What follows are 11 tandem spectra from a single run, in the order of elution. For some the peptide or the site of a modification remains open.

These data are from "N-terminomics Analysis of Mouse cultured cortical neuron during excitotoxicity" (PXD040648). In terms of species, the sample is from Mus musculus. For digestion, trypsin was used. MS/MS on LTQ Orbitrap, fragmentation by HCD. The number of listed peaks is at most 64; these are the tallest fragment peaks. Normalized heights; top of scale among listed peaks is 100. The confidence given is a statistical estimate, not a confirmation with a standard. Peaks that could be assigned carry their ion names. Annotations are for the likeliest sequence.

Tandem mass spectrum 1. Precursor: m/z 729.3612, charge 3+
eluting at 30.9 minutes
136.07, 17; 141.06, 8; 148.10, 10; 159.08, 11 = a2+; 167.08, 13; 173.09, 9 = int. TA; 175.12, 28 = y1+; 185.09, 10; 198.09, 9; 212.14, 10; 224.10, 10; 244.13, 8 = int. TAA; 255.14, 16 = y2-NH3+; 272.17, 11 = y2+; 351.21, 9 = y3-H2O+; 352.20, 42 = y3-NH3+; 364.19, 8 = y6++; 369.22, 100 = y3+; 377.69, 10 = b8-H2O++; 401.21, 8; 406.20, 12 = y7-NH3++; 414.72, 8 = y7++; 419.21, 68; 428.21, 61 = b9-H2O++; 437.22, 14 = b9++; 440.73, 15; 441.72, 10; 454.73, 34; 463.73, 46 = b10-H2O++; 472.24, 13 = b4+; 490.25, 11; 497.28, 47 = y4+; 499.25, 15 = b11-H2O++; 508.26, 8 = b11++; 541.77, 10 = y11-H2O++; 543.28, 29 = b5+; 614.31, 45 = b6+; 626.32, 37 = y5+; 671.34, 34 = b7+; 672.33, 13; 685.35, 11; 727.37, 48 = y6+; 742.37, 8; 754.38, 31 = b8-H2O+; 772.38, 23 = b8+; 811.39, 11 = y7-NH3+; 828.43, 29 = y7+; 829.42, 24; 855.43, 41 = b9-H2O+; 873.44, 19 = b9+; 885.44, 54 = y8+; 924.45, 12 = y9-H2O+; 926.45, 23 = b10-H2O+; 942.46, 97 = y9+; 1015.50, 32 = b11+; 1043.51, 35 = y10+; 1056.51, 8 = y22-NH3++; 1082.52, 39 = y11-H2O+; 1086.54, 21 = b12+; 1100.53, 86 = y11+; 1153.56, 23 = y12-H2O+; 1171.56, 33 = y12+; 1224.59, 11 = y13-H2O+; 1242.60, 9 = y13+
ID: GEK[Dimethyl]EAAGTTAAAGTGGTTEQPPR - fairly high

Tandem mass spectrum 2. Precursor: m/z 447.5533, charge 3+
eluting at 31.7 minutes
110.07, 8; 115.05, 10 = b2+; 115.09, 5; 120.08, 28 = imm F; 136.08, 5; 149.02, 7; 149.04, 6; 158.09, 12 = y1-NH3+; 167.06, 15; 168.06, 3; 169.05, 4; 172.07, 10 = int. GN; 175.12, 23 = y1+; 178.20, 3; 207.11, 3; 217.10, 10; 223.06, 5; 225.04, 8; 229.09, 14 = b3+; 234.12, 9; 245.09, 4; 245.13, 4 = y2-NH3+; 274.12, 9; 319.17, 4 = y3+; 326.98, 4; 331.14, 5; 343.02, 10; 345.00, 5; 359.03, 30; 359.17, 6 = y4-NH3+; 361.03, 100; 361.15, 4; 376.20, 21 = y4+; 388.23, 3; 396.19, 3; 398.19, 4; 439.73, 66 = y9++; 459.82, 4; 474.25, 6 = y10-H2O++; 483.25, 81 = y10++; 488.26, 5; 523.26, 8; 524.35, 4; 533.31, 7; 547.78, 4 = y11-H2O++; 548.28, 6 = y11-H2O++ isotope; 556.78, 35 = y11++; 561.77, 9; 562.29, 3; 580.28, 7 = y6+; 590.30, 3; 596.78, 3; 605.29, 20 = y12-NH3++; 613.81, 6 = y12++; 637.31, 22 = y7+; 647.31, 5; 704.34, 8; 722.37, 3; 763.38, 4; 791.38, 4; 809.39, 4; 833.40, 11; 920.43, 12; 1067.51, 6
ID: GGNFSGR[Dimethyl]GGFGGSR - fairly high

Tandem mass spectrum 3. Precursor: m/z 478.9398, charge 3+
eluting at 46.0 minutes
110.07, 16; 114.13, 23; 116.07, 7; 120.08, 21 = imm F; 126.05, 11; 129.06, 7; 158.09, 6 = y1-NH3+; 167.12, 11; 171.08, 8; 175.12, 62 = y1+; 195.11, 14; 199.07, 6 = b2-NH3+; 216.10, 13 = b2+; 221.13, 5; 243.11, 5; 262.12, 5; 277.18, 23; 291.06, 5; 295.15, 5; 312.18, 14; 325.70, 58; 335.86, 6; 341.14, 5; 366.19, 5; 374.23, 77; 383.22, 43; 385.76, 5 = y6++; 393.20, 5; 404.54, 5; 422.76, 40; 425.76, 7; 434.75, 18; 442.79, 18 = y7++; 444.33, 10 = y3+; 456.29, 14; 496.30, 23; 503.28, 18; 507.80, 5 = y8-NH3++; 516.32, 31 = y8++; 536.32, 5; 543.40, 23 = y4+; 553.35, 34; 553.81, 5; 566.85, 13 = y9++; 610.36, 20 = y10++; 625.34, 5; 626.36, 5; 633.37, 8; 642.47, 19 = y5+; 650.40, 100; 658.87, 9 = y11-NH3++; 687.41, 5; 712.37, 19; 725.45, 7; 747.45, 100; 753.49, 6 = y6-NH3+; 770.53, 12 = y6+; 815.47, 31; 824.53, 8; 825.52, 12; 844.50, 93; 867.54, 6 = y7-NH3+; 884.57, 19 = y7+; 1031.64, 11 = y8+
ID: TNSTFNQVVLK[Dimethyl]R - fairly high

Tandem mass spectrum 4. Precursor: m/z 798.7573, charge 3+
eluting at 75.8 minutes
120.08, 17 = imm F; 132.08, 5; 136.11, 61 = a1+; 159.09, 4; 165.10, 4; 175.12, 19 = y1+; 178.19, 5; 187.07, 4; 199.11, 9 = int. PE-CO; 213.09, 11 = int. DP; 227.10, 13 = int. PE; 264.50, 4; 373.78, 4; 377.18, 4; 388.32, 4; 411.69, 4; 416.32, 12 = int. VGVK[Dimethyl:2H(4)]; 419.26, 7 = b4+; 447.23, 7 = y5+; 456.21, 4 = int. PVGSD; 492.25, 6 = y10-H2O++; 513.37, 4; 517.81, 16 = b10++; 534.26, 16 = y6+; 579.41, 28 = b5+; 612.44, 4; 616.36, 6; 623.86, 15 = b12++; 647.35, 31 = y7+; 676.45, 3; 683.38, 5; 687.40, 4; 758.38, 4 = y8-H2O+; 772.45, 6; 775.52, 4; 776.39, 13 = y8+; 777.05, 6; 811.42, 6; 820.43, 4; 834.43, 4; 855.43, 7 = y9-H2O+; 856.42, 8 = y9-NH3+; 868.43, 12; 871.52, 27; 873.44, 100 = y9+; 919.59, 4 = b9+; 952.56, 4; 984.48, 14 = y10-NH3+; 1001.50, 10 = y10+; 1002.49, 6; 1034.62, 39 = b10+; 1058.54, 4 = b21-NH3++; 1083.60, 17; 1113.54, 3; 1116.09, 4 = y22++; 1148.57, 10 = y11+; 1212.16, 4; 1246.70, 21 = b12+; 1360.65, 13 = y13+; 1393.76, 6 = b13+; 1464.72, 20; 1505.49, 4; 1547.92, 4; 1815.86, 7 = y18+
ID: [Dimethyl:2H(4)]-MVGVK[Dimethyl:2H(4)]PVGSDPDFQPELSGAGSR - fairly high

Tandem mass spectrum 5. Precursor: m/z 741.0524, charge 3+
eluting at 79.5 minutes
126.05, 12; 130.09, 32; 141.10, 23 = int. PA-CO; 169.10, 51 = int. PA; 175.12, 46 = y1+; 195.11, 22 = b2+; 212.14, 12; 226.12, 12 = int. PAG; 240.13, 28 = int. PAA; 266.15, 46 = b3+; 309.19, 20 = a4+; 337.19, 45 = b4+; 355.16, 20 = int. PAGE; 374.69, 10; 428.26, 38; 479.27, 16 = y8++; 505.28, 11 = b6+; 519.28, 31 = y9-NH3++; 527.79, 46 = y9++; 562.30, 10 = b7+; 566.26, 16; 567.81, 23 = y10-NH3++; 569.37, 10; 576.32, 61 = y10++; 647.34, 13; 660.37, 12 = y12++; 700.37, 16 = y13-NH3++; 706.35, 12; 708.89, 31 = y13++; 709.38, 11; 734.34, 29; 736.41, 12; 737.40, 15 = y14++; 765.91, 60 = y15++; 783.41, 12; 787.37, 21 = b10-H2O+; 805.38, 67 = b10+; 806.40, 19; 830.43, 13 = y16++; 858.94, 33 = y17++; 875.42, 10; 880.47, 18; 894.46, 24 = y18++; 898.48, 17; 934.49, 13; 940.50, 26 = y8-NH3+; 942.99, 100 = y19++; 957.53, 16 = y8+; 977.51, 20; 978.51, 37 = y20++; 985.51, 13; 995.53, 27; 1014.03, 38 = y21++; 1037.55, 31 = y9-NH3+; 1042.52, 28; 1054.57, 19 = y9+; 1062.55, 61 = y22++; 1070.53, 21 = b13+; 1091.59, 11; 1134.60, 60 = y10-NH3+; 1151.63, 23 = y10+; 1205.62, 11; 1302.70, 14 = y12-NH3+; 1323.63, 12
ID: PPAAPAGEGGPPAPPPNLTSNRR - high

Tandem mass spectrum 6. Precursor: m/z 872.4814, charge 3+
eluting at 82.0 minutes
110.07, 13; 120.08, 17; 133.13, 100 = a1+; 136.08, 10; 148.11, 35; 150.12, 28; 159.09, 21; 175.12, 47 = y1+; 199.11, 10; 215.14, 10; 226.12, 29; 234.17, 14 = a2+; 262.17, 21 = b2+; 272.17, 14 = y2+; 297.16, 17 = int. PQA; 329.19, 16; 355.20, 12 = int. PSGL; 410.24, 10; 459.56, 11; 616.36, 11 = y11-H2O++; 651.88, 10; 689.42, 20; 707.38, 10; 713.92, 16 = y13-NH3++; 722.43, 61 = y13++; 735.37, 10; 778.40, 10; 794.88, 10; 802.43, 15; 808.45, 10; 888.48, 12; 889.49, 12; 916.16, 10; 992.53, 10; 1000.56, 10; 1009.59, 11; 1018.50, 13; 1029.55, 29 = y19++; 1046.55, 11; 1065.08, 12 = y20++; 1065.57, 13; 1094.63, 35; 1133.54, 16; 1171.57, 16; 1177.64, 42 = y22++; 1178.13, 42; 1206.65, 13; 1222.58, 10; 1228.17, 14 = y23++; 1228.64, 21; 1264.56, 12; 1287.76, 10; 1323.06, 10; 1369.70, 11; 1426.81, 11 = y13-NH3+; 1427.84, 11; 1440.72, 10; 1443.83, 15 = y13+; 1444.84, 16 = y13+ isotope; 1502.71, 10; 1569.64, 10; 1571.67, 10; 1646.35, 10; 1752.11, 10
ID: [Dimethyl:2H(4)]-QTPQAPSGLMEPPTPVTPVVQRPR - low

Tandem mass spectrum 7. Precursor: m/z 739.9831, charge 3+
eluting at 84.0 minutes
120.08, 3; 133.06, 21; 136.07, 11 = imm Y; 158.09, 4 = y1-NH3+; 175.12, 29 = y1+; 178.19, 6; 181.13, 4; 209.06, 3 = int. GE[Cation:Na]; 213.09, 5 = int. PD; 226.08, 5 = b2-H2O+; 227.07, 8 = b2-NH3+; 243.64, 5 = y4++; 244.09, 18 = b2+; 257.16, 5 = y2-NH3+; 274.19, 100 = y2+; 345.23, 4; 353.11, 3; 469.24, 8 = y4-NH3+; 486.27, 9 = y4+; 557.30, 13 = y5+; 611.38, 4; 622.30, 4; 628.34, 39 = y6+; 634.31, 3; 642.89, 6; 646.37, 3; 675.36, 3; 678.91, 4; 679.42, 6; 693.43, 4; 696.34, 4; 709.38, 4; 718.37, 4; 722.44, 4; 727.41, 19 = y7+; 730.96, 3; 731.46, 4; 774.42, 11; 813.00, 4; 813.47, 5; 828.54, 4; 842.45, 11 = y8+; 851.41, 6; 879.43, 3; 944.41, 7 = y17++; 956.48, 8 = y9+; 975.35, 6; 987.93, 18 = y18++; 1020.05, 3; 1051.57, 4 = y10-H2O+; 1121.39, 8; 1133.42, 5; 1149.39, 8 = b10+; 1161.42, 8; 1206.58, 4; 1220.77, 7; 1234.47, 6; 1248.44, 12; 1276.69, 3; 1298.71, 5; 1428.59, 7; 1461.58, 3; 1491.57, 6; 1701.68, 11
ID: DQSGEYEC[Carbamidomethyl]SALNDVAAPDVR with a sodium ion in place of a proton (+21.982 Da); the site is not settled - fairly high

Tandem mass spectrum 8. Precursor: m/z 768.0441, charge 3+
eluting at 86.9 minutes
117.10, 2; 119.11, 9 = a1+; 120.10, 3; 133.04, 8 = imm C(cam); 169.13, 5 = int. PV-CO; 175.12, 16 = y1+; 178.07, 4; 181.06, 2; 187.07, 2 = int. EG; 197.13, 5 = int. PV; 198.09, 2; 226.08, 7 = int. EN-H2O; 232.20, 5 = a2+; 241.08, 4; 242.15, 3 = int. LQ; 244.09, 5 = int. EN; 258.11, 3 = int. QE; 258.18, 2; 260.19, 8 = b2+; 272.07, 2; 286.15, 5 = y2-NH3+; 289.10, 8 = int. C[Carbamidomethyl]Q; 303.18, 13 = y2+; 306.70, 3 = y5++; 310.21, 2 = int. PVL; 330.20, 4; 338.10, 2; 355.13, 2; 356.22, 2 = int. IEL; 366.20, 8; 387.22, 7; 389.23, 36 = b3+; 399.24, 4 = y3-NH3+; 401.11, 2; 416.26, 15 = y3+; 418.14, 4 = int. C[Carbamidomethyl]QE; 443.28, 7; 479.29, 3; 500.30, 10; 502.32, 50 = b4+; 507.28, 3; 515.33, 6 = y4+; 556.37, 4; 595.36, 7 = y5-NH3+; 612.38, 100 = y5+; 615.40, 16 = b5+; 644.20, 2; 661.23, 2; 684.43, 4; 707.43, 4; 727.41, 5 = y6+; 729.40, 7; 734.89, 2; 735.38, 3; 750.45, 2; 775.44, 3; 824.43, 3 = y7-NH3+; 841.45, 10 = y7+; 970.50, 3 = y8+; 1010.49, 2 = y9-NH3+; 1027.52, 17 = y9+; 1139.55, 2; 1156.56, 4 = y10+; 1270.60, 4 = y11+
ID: [Dimethyl:2H(4)]-NIELIC[Carbamidomethyl]QENEGENDPVLQR - fairly high

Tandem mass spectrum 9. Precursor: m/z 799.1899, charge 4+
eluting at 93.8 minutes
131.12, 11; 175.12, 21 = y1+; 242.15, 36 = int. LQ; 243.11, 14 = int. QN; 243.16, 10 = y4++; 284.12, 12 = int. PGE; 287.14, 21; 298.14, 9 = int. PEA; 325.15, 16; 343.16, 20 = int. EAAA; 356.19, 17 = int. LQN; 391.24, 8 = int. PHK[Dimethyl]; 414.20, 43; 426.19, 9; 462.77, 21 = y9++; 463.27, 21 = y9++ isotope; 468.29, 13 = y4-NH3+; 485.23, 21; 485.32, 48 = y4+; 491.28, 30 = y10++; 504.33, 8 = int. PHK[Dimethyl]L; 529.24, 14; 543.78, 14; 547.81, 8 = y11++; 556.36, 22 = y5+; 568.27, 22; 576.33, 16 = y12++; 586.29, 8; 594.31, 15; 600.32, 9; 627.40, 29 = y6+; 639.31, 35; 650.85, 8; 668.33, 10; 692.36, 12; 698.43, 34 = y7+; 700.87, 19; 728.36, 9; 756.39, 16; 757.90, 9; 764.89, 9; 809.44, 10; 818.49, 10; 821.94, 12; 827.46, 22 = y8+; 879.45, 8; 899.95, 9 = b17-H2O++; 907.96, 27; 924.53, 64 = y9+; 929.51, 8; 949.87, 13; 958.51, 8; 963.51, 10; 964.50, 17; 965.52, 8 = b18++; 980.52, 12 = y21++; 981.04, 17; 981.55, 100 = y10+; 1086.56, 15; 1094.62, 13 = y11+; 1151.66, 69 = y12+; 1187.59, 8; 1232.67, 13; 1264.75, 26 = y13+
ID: [Dimethyl]-M[Oxidation]LQNVTPHK[Dimethyl]LPGEGNAGLLGLGPEAAAPGK[Dimethyl]R - low

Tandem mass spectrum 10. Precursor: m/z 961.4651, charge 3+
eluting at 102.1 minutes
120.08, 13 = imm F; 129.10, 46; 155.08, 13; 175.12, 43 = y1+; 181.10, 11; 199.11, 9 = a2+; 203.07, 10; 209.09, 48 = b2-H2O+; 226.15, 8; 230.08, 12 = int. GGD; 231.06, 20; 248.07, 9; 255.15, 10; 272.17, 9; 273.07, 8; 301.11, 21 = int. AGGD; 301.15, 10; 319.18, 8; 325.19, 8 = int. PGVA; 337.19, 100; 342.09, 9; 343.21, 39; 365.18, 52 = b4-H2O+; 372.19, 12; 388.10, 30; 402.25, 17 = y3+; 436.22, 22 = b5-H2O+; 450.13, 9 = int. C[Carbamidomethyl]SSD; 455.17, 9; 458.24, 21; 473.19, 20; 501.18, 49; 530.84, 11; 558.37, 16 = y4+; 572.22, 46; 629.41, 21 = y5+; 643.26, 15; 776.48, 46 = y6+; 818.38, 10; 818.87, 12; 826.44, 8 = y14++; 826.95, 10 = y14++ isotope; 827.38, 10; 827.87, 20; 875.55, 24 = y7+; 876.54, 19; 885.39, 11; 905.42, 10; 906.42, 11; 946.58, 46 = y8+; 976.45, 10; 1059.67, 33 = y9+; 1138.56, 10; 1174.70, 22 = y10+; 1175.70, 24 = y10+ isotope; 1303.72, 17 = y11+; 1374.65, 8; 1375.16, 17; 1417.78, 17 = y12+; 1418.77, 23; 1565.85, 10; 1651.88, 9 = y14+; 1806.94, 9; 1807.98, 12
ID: EPGVAGGDVC[Carbamidomethyl]SSDSFNEDIAVFAK[Dimethyl]QVR - low

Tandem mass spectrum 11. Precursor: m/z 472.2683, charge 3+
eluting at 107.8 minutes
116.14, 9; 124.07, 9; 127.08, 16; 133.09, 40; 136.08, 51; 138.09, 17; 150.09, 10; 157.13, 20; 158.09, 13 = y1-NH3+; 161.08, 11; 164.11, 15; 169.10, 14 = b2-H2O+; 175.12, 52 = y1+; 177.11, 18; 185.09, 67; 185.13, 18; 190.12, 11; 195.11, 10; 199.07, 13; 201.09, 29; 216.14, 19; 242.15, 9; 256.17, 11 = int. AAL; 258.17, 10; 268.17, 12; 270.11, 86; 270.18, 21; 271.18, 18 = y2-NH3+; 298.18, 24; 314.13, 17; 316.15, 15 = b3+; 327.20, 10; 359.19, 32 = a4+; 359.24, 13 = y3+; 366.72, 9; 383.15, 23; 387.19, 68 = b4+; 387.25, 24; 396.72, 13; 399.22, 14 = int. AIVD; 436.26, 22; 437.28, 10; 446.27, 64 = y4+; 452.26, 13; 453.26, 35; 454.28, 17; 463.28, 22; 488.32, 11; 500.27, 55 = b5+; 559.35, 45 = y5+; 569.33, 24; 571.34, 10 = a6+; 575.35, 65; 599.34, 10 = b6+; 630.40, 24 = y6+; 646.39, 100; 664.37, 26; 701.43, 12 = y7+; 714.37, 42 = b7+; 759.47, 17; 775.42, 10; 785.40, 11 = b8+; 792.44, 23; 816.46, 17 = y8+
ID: [Dimethyl]-TGEAIVDAALSALR - fairly high